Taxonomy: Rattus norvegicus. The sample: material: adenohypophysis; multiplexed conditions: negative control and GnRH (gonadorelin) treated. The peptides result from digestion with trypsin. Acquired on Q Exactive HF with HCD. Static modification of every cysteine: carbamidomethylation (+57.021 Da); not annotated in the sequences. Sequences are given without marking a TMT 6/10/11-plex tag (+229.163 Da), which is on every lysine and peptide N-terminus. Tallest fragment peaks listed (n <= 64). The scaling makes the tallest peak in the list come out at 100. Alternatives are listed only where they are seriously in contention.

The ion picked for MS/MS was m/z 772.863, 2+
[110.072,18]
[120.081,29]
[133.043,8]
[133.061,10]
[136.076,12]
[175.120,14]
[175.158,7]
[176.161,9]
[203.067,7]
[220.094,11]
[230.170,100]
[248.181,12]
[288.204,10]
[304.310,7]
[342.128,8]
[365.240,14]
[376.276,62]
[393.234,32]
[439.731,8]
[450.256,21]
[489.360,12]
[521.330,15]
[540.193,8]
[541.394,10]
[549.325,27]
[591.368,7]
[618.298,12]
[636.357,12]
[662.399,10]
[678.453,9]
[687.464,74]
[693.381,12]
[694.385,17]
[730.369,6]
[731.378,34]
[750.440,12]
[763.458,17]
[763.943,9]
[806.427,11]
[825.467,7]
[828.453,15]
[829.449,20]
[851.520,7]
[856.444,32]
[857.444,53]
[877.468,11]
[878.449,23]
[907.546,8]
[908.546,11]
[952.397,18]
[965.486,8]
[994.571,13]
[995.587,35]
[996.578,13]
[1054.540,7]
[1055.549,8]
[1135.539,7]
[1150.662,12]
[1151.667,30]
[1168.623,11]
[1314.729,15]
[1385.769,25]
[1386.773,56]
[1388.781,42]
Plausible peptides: {"GSDELFSTCVSN": "85%"}
Modified residues: only the fixed ones | Calculated monoisotopic mass: 1543.7027 Da | Backbone bonds with an ion: 6 of 11 | Protein match: Polypyrimidine tract-binding protein 1 (Ptbp1, Q00438) | Protein positions: 15-26 | Residues whose order the peaks leave open: G1-E4, T8-V10
Ions assigned:
* 230.17 = cleaved tag
* 731.38 = b5
* 120.08 = immonium F
* 878.45 = b6
* 618.30 = b4
* 220.09 = y2
* 133.06 = y1
* 133.04 = immonium C(cam)
* 965.49 = b7
* 203.07 = y2-NH3